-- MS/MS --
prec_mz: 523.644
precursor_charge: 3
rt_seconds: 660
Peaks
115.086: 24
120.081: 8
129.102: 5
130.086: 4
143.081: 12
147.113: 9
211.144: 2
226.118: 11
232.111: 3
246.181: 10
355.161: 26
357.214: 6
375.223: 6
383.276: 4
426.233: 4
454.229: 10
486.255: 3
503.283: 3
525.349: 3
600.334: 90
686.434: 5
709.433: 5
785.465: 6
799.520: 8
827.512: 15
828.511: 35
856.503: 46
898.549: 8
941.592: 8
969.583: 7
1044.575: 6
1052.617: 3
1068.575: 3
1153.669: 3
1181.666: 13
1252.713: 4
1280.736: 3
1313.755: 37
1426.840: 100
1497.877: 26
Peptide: AALLRPSFIPQEVK
Posterior probability: 99%
Molecular formula: C73H121N19O19
Bond coverage: 11 of 13
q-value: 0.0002
Measured neutral mass: 1567.910 Da
Ions assigned:
- 1426.840: y12
- 600.334: y5
- 856.503: b8
- 1313.755: y11
- 828.511: a8
- 355.161: internal-PQE
- 1497.877: y13
- 115.086: a2
- 143.081: b2
- 226.118: internal-PQ
- 246.181: y2
- 454.229: internal-PQEV
- 147.113: y1
- 120.081: Imm-F
- 941.592: a9
- 969.583: b9
- 1044.575: y9
- 357.214: y6 2+
- 375.223: y3
- 709.433: b7
- 129.102: y1-H2O
- 383.276: internal-LLR
- 130.086: y1-NH3
- 525.349: b5
- 503.283: y4
- 486.255: y4-NH3
- 211.144: internal-IP

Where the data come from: The sample was digested using trypsin. Run on Orbitrap Fusion Lumos.